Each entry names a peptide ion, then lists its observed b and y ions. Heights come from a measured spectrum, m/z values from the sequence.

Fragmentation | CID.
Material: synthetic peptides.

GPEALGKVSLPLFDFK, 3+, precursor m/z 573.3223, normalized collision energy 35
284.124 2 b3
294.181 14 y2
355.161 3 b4
383.710 94 y6²⁺
409.208 3 y3
420.235 3 b9²⁺
440.252 10 y7²⁺
468.245 21 b5
476.777 35 b10²⁺
483.768 3 y8²⁺
525.267 5 b6
533.303 2 y9²⁺
556.277 11 y4
581.845 1 b12²⁺
625.861 32 y11²⁺
653.362 3 b7
655.379 2 b13²⁺
669.361 5 y5
682.403 15 y12²⁺
712.893 11 b14²⁺
717.921 13 y13²⁺
752.430 5 b8
766.413 100 y6
782.443 3 y14²⁺
786.427 2 b15²⁺
839.462 9 b9
879.497 2 y7
952.546 42 b10
966.529 3 y8

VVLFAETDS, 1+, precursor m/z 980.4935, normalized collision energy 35
451.167 2 y4
459.297 5 b4
522.204 3 y5
530.334 9 b5
659.376 28 b6
669.273 10 y6
760.424 20 b7
782.357 15 y7
875.451 100 b8

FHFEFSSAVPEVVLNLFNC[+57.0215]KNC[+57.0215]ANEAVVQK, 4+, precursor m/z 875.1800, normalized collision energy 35
275.171 2 y2
374.240 5 y3
473.308 2 y4
474.227 2 y12³⁺
477.211 3 b8²⁺
509.753 2 y9²⁺
526.745 6 b9²⁺
544.345 4 y5
566.774 1 y10²⁺
630.822 2 y11²⁺
639.793 2 b11²⁺
673.388 4 y6
674.668 3 y17³⁺
689.327 8 b12²⁺
707.691 2 y18³⁺
708.314 3 b5
710.837 6 y12²⁺
738.862 6 b13²⁺
740.714 3 y19³⁺
767.859 15 y13²⁺
783.728 3 y20³⁺
787.431 8 y7
789.393 5 b20³⁺
795.346 5 b6
816.079 100 y21³⁺
827.407 2 b21³⁺
841.393 23 y14²⁺
849.102 6 y22³⁺
852.425 5 b15²⁺
858.468 9 y8
880.751 2 b22³⁺
882.378 1 b7
897.935 6 y15²⁺
901.791 2 y24³⁺
904.430 1 b23³⁺
908.967 5 b16²⁺
930.802 2 y25³⁺
942.444 3 b24³⁺
953.415 13 b8
954.956 18 y16²⁺
979.825 2 y26³⁺
982.501 8 b17²⁺
985.458 14 b25³⁺
1009.137 11 b26³⁺
1011.498 12 y17²⁺
1018.499 5 y9
1022.839 4 y27³⁺
1039.523 6 b18²⁺
1042.160 12 b27³⁺
1052.484 38 b9
1061.033 12 y18²⁺
1071.862 6 y28³⁺
1075.183 8 b28³⁺
1110.567 4 y19²⁺
1117.548 3 y29³⁺
1119.538 4 b19²⁺
1132.542 3 y10
1149.536 3 b10
1175.088 5 y20²⁺
1183.586 4 b20²⁺
1223.615 48 y21²⁺
1240.607 3 b21²⁺
1273.149 1 y22²⁺
1513.202 1 b26²⁺